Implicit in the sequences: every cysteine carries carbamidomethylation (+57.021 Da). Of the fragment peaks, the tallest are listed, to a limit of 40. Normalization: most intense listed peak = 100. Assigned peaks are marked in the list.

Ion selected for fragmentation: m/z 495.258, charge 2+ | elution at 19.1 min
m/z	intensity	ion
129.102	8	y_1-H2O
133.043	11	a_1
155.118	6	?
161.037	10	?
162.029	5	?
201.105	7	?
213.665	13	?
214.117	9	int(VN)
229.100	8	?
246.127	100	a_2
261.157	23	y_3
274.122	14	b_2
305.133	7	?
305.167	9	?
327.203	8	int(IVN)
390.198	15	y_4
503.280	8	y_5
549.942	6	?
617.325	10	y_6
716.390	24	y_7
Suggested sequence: CIVNLEGGK
Match probability: 0.99
Modifications: only the fixed ones
Molecular formula: C41H72N12O14S
Monoisotopic mass: 988.5012 Da
Explained intensity: 76%
Backbone bonds with an ion: 5 of 8
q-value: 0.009
Species: Gasterosteus aculeatus
Measured neutral mass: 988.501 Da
Order not shown by the fragments: C1-I2, G7-K9

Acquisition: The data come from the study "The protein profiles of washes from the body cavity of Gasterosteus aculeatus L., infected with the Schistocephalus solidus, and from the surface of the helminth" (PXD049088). The study covers Gasterosteus aculeatus and Schistocephalus solidus. Experimental condition: setting: wild-caught, freshwater lake. Proteolytic enzyme: trypsin. Mass spectrometer: Q Exactive HF-X.